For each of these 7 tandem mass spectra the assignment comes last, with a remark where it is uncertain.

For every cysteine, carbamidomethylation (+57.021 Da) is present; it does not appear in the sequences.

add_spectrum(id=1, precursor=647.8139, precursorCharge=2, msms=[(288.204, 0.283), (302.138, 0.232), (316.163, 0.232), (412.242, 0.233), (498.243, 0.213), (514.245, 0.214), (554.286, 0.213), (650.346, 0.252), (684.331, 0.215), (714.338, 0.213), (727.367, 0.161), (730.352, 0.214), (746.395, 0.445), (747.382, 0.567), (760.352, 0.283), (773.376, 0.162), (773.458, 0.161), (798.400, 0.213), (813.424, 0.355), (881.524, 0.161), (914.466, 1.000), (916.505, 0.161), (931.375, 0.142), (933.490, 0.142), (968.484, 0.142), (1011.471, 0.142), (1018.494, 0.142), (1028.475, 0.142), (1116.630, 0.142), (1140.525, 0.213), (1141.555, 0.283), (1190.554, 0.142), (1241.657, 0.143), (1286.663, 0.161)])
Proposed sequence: ATSCKPHTQHK
Confidence in the match: low
Annotation: 650.35 (y5), 747.38 (y6), 1011.47 (b9), 730.35 (y6-NH3), 1018.49 (y8-NH3)

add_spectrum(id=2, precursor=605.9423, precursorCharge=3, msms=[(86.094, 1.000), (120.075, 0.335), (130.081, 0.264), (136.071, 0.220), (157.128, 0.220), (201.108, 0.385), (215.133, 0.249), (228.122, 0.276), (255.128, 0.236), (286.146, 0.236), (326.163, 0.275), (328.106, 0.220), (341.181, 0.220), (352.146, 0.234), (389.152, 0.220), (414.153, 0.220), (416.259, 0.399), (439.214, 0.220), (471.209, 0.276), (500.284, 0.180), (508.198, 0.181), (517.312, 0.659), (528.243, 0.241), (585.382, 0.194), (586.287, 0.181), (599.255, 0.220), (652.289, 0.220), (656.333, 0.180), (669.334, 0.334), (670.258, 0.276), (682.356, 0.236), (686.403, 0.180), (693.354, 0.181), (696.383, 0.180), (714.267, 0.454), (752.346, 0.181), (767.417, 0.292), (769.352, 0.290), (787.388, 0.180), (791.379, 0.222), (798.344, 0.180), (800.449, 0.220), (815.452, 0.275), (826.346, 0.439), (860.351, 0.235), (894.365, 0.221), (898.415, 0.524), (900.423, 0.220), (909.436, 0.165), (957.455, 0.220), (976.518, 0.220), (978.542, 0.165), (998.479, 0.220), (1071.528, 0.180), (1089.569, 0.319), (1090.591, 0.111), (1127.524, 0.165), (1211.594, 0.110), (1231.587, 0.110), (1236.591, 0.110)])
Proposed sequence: not identified

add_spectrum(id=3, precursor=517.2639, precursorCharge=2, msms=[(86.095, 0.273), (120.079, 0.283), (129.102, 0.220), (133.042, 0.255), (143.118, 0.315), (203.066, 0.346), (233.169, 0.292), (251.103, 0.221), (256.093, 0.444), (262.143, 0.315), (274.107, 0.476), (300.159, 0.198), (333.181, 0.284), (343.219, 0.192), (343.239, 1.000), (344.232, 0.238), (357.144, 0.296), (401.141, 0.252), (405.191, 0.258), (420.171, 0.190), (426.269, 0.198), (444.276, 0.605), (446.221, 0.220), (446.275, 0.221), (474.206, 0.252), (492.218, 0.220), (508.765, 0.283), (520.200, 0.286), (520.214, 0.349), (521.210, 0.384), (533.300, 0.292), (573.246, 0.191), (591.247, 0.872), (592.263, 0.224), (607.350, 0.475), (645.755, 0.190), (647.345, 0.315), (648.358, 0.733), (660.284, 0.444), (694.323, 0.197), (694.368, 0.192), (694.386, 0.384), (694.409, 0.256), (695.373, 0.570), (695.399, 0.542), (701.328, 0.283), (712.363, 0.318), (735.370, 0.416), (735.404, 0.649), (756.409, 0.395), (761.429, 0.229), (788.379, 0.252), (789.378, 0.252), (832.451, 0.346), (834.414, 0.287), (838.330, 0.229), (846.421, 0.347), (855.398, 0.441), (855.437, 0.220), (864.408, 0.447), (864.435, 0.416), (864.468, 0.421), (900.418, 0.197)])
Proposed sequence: SDALNSAIDK
Confidence in the match: moderate
Annotation: 262.14 (y2), 533.30 (y5), 647.35 (y6), 203.07 (b2), 274.11 (b3), 256.09 (b3-H2O)

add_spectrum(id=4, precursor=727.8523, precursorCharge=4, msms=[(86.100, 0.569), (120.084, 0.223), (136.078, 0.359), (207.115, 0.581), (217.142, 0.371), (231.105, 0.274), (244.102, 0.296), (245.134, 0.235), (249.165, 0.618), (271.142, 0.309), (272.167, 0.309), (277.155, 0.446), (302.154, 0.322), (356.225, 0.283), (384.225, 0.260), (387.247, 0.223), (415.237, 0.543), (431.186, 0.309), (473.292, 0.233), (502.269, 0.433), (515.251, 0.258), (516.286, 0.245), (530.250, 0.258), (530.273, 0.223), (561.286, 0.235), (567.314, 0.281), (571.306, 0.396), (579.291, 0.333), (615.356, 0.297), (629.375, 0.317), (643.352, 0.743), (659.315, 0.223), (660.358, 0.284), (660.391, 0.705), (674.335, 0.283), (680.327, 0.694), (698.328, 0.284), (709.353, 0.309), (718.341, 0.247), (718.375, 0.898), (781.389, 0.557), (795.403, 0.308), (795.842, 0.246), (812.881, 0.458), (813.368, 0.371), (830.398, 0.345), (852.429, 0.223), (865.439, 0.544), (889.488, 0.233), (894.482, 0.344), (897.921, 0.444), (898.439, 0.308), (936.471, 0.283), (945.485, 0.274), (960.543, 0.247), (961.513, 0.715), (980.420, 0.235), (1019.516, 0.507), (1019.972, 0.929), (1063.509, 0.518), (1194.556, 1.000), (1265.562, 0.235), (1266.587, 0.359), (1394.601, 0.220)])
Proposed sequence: none found

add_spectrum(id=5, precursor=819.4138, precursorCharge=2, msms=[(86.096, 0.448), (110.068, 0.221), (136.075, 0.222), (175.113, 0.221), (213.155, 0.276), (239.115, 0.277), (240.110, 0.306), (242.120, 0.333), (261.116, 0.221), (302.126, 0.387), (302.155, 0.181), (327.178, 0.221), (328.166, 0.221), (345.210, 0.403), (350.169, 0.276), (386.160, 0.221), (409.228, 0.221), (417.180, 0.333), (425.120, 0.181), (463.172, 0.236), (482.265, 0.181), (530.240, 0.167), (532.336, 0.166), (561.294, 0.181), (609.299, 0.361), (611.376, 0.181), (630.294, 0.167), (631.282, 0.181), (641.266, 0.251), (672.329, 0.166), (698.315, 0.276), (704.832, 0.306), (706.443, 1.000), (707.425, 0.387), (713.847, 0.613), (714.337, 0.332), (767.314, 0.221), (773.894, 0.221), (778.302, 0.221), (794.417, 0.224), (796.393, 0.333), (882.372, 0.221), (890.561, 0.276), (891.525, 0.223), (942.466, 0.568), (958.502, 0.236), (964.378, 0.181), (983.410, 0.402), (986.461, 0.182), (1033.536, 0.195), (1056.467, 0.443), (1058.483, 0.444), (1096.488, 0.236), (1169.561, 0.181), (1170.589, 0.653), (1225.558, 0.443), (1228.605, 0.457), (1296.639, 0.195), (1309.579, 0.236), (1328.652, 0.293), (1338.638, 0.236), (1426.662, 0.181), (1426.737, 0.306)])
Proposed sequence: unidentified

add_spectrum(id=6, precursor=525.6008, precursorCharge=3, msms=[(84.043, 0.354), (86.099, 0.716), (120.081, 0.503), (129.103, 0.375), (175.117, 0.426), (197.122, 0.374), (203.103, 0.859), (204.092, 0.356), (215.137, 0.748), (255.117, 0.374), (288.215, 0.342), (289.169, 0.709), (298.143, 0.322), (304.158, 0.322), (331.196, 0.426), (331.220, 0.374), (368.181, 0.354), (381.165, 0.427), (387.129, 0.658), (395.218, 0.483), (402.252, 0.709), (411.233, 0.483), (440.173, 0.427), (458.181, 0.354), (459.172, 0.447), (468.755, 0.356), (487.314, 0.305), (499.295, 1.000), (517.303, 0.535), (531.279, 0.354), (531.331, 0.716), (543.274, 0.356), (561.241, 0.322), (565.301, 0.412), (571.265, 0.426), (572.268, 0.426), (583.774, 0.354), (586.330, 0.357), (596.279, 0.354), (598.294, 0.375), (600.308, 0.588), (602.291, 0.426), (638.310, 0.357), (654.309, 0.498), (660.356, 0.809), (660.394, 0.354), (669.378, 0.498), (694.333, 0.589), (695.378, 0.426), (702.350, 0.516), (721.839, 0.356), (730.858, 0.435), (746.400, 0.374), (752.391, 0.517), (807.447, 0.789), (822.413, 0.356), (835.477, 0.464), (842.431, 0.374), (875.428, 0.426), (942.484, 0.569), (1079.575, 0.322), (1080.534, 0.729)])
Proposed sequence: KHHQYQPHSKER
Confidence in the match: moderate
Annotation: 175.12 (y1), 304.16 (y2), 531.28 (b4), 694.33 (b5), 572.27 (b9(2+)), 84.04 (Imm-E-H2O)

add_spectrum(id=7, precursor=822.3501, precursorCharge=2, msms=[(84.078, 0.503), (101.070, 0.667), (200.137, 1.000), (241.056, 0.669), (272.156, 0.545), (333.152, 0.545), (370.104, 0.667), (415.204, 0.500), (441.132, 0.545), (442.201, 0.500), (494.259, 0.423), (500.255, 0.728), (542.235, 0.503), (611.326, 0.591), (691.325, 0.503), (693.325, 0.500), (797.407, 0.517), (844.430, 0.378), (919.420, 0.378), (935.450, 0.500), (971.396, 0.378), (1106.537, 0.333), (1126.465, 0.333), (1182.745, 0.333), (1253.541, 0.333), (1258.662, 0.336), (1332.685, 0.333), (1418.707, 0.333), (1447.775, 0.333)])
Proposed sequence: not identified

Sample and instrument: Biological source: Homo sapiens. The protein sample was treated with trypsin for digestion. The spectra were recorded on TripleTOF 5600.